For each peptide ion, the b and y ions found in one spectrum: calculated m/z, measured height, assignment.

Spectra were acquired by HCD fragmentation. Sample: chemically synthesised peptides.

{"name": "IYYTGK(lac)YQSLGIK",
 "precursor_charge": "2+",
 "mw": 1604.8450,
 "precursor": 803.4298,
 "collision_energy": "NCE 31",
 "moz": [147.113, 260.197, 277.155, 317.218, 430.302, 440.218, 504.790, 517.334, 583.824, 645.393, 665.356, 808.456, 1008.572, 1065.594, 1166.642, 1329.705, 1492.768],
 "rel": [76, 8, 100, 32, 7, 18, 5, 39, 20, 25, 9, 31, 7, 57, 42, 28, 8],
 "label": ["y1", "y2", "b2", "y3", "y4", "b3", "y8++", "y5", "y10++", "y6", "y11++", "y7", "y8", "y9", "y10", "y11", "y12"]}

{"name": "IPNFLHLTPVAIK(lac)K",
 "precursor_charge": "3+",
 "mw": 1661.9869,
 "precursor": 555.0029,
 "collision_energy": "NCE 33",
 "moz": [147.113, 211.144, 347.229, 361.703, 364.239, 460.313, 472.255, 531.350, 630.419, 722.398, 726.932, 727.471, 775.459, 828.519, 941.603, 1078.662, 1203.688],
 "rel": [38, 26, 83, 23, 46, 36, 24, 45, 20, 36, 12, 100, 47, 31, 26, 26, 12],
 "label": ["y1", "b2", "y2", "b6++", "y6++", "y3", "b4", "y4", "y5", "b6", "y12++", "y6", "y13++", "y7", "y8", "y9", "b11"]}

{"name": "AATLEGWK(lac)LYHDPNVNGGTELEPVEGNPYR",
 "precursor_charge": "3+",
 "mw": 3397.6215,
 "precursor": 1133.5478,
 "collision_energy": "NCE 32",
 "moz": [143.081, 175.119, 244.129, 338.182, 357.213, 417.709, 435.235, 466.235, 486.256, 530.757, 543.277, 549.278, 606.299, 651.820, 729.357, 735.342, 759.365, 777.883, 816.387, 834.410, 834.904, 865.921, 884.439, 929.473, 931.463, 941.460, 969.971, 971.469, 998.482, 1028.982, 1049.005, 1060.506, 1097.512, 1113.527, 1170.069, 1173.590, 1179.043, 1205.620, 1234.590, 1235.585, 1302.632, 1335.643, 1342.679, 1403.680, 1425.683, 1428.683, 1457.194, 1457.706, 1460.702, 1517.723, 1521.715, 1578.257, 1628.781, 1631.766, 1668.802, 1730.834, 1767.870, 1844.877, 1881.913, 1938.934, 1941.930, 1995.956],
 "rel": [4, 6, 21, 1, 7, 1, 12, 17, 7, 1, 4, 3, 19, 1, 8, 12, 1, 1, 1, 4, 3, 1, 5, 4, 100, 2, 2, 2, 2, 1, 1, 31, 3, 1, 1, 14, 5, 2, 1, 7, 7, 7, 3, 4, 1, 3, 7, 24, 4, 8, 3, 1, 1, 7, 2, 1, 4, 1, 2, 1, 2, 1],
 "label": ["b2", "y1", "b3", "y2", "b4", "y7++", "y3", "y8++", "b5", "y9++", "b6", "y4", "y5", "y11++", "b7", "y6", "y14++", "b13++", "y15++", "y7", "b14++", "y16++", "b15++", "b8", "y8", "b16++", "b17++", "y18++", "b18++", "y19++", "b19++", "y9", "y20++", "b20++", "b21++", "y10", "y21++", "b10", "b22++", "y22++", "y11", "y23++", "b11", "y12", "b26++", "y24++", "y25++", "b12", "y13", "y14", "y26++", "y27++", "y28++", "y15", "b14", "y16", "b15", "y17", "b16", "b17", "y18", "b18"]}

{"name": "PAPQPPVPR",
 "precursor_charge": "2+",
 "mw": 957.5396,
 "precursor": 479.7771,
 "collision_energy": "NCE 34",
 "moz": [169.097, 175.119, 234.650, 266.150, 272.172, 283.176, 394.208, 395.732, 468.293, 565.346, 693.404, 790.457, 861.494],
 "rel": [10, 13, 1, 1, 5, 23, 2, 5, 13, 100, 5, 34, 5],
 "label": ["b2", "y1", "y4++", "b3", "y2", "y5++", "b4", "y7++", "y4", "y5", "y6", "y7", "y8"]}

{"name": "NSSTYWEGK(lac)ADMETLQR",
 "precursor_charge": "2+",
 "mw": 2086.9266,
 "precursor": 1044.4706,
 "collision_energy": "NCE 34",
 "moz": [175.119, 202.082, 303.178, 517.309, 777.392, 892.419, 963.456, 1163.573, 1220.594, 1349.637, 1535.716, 1698.779],
 "rel": [50, 45, 20, 31, 63, 32, 45, 13, 100, 78, 50, 17],
 "label": ["y1", "b2", "y2", "y4", "y6", "y7", "y8", "y9", "y10", "y11", "y12", "y13"]}

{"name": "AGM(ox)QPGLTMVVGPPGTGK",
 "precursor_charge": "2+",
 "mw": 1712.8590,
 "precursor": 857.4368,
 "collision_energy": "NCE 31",
 "moz": [129.066, 147.113, 204.134, 276.101, 305.182, 362.203, 404.160, 406.237, 459.256, 501.213, 556.309, 607.334, 613.330, 655.860, 671.318, 712.399, 719.890, 772.366, 793.407, 811.467, 821.918, 903.406, 942.508, 1002.475, 1043.555, 1101.543, 1156.639, 1158.565, 1213.661, 1310.714, 1438.772],
 "rel": [8, 18, 7, 73, 6, 6, 24, 4, 18, 4, 72, 3, 100, 7, 12, 64, 1, 3, 1, 15, 1, 2, 17, 59, 24, 3, 6, 2, 10, 53, 2],
 "label": ["b2", "y1", "y2", "b3", "y3", "y4", "b4", "y9++", "y5", "b5", "y6", "y13++", "y7", "y14++", "b7", "y8", "y15++", "b8", "y16++", "y9", "y17++", "b9", "y10", "b10", "y11", "b11", "y12", "b12", "y13", "y14", "y15"]}

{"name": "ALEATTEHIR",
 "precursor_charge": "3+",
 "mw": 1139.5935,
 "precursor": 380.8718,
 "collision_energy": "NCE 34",
 "moz": [175.119, 185.128, 213.135, 277.656, 288.203, 314.171, 328.180, 378.704, 414.222, 425.262, 478.743, 554.305, 655.352, 756.400, 827.437, 956.480],
 "rel": [63, 27, 19, 4, 41, 2, 21, 19, 7, 100, 1, 79, 99, 70, 30, 7],
 "label": ["y1", "b2", "y3++", "y4++", "y2", "b3", "y5++", "y6++", "y7++", "y3", "y8++", "y4", "y5", "y6", "y7", "y8"]}